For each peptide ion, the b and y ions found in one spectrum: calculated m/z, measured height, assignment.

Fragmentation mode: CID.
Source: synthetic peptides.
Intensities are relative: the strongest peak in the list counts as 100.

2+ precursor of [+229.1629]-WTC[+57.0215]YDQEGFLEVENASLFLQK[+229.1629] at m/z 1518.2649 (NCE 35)
[504.334] 11 (y2)
[517.297] 3 (b2)
[617.418] 17 (y3)
[677.328] 6 (b3)
[753.922] 1 (y11(2+))
[764.487] 28 (y4)
[840.391] 10 (b4)
[877.571] 10 (y5)
[955.418] 100 (b5)
[964.603] 27 (y6)
[1035.640] 13 (y7)
[1083.477] 16 (b6)
[1149.683] 30 (y8)
[1212.519] 38 (b7)
[1260.120] 5 (y19(2+))
[1269.541] 18 (b8)
[1278.725] 33 (y9)
[1310.644] 2 (y20(2+))
[1377.794] 34 (y10)
[1416.609] 29 (b9)
[1506.837] 3 (y11)
[1529.693] 9 (b10)
[1619.921] 19 (y12)
[1658.736] 32 (b11)
[1757.804] 13 (b12)
[1766.989] 8 (y13)
[1824.010] 28 (y14)
[1886.847] 15 (b13)
[1953.053] 4 (y15)

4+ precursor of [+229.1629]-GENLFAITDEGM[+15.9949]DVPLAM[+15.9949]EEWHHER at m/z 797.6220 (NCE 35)
[287.192] 1 (b1)
[382.683] 1 (y5(2+))
[416.234] 3 (b2)
[441.220] 3 (y3)
[447.204] 3 (y6(2+))
[484.223] 1 (y11(3+))
[511.726] 2 (y7(2+))
[530.277] 12 (b3)
[578.279] 2 (y4)
[585.243] 3 (y8(2+))
[604.599] 2 (y14(3+))
[620.762] 4 (y9(2+))
[623.607] 4 (y15(3+))
[643.361] 32 (b4)
[666.621] 5 (y16(3+))
[677.304] 3 (y10(2+))
[704.963] 13 (y17(3+))
[725.830] 23 (y11(2+))
[738.646] 24 (y18(3+))
[764.359] 16 (y5)
[775.364] 36 (y12(2+))
[776.340] 37 (y19(3+))
[790.430] 26 (b5)
[832.878] 22 (y13(2+))
[849.042] 12 (y21(3+))
[861.467] 65 (b6)
[886.737] 4 (y22(3+))
[893.401] 1 (y6)
[906.396] 27 (y14(2+))
[924.751] 5 (y23(3+))
[934.906] 92 (y15(2+))
[962.109] 3 (b23(3+))
[967.765] 3 (y24(3+))
[974.551] 39 (b7)
[999.428] 47 (y16(2+))
[1005.123] 5 (b24(3+))
[1022.444] 2 (y7)
[1056.941] 86 (y17(2+))
[1075.599] 13 (b8)
[1107.465] 100 (y18(2+))
[1164.007] 20 (y19(2+))
[1169.479] 2 (y8)
[1190.625] 11 (b9)
[1199.526] 13 (y20(2+))
[1273.060] 2 (y21(2+))
[1319.668] 2 (b10)

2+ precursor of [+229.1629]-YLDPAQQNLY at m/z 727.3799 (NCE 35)
[506.318] 33 (b2)
[537.267] 33 (y4)
[621.345] 100 (b3)
[665.325] 17 (y5)
[789.434] 50 (b5)
[833.415] 67 (y7)
[917.493] 83 (b6)
[948.442] 17 (y8)
[1045.552] 50 (b7)
[1159.594] 33 (b8)

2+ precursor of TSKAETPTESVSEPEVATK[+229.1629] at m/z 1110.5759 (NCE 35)
[317.182] 3 (b3)
[376.276] 16 (y1)
[388.219] 11 (b4)
[473.230] 9 (b9(2+))
[477.323] 18 (y2)
[517.262] 38 (b5)
[548.361] 20 (y3)
[618.309] 41 (b6)
[647.429] 13 (y4)
[715.362] 3 (b7)
[722.844] 1 (b14(2+))
[776.472] 2 (y5)
[787.365] 2 (b15(2+))
[801.925] 2 (y13(2+))
[816.410] 10 (b8)
[852.449] 2 (y14(2+))
[872.418] 4 (b17(2+))
[873.524] 100 (y6)
[922.942] 1 (b18(2+))
[945.452] 26 (b9)
[952.489] 4 (y16(2+))
[1002.567] 14 (y7)
[1016.536] 5 (y17(2+))
[1032.484] 29 (b10)
[1060.052] 3 (y18(2+))
[1089.599] 48 (y8)
[1131.553] 13 (b11)
[1188.667] 10 (y9)
[1218.585] 8 (b12)
[1275.699] 22 (y10)
[1347.627] 34 (b13)
[1404.742] 3 (y11)
[1505.790] 2 (y12)
[1573.723] 6 (b15)
[1602.842] 21 (y13)
[1672.791] 4 (b16)
[1703.890] 8 (y14)
[1743.828] 2 (b17)
[1903.970] 2 (y16)

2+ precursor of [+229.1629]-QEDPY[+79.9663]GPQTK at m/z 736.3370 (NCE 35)
[248.160] 4 (y2)
[358.229] 3 (b1)
[376.219] 10 (y3)
[435.691] 3 (y7(2+))
[473.272] 5 (y4)
[487.271] 7 (b2)
[493.205] 1 (y8(2+))
[530.293] 8 (y5)
[557.726] 3 (y9(2+))
[602.298] 100 (b3)
[699.351] 7 (b4)
[773.323] 4 (y6)
[870.376] 56 (y7)
[942.381] 7 (b5)
[985.403] 3 (y8)
[999.402] 8 (b6)
[1096.455] 4 (b7)
[1114.445] 2 (y9)
[1224.514] 5 (b8)

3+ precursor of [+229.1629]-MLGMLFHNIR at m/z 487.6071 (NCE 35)
[175.119] 5 (y1)
[270.156] 46 (y4(2+))
[288.203] 7 (y2)
[343.690] 41 (y5(2+))
[361.211] 2 (b1)
[400.232] 19 (y6(2+))
[402.246] 51 (y3)
[465.753] 5 (y7(2+))
[474.295] 3 (b2)
[530.288] 17 (b7(2+))
[531.316] 33 (b3)
[539.305] 100 (y4)
[550.805] 2 (y9(2+))
[587.309] 18 (b8(2+))
[643.851] 8 (b9(2+))
[662.357] 82 (b4)
[686.373] 67 (y5)
[775.441] 65 (b5)
[799.457] 10 (y6)
[922.509] 23 (b6)